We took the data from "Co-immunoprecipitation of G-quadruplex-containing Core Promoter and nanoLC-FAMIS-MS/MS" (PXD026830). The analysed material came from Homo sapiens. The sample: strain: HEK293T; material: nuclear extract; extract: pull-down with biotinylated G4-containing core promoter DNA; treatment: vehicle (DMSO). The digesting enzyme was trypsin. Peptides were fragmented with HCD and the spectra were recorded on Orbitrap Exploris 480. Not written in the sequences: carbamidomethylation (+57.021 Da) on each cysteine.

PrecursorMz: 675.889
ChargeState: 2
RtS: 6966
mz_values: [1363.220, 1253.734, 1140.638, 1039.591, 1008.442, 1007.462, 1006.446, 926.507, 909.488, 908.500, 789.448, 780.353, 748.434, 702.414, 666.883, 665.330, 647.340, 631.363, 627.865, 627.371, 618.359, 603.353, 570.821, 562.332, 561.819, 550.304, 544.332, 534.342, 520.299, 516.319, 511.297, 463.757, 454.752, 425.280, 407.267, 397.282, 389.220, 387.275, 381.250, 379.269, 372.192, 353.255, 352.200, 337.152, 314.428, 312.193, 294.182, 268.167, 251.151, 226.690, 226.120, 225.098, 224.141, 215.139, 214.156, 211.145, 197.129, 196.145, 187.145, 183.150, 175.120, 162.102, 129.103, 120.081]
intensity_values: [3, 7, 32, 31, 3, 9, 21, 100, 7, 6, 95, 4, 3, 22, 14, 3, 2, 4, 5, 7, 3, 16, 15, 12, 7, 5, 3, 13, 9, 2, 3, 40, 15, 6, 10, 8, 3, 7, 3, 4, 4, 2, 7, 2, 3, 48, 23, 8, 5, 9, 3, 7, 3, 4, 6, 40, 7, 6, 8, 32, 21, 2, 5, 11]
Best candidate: PLTLHSVSELVR (firm)
Modifications: none | Molecular formula: C60H103N17O18 | Calculated monoisotopic mass: 1349.7667 Da | Intensity explained: 84% | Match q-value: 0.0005 | Observed mass: 1349.763 Da | Stretches of unproven order: L10-V11
Annotation:
- 175.120: y1
- 183.150: a2
- 187.145: int(LT-CO)
- 197.129: int(LT-H2O)
- 211.145: b2
- 215.139: int(LT)
- 225.098: int(HS)
- 251.151: int(LH)
- 294.182: b3-H2O
- 312.193: b3
- 352.200: int(TLH)
- 387.275: y3
- 397.282: a4
- 407.267: b4-H2O
- 425.280: b4
- 454.752: y8-H2O++
- 463.757: y8++
- 511.297: y9-H2O++
- 516.319: y4
- 520.299: y9++
- 534.342: a5
- 544.332: b5-H2O
- 561.819: y10-H2O++
- 562.332: b5
- 570.821: y10++
- 603.353: y5
- 618.359: y11-H2O++
- 627.371: y11++
- 631.363: b6-H2O
- 666.883: precursor-H2O++
- 702.414: y6
- 748.434: b7
- 789.448: y7
- 908.500: y8-H2O
- 909.488: y8-NH3
- 926.507: y8
- 1039.591: y9
- 1140.638: y10
- 1253.734: y11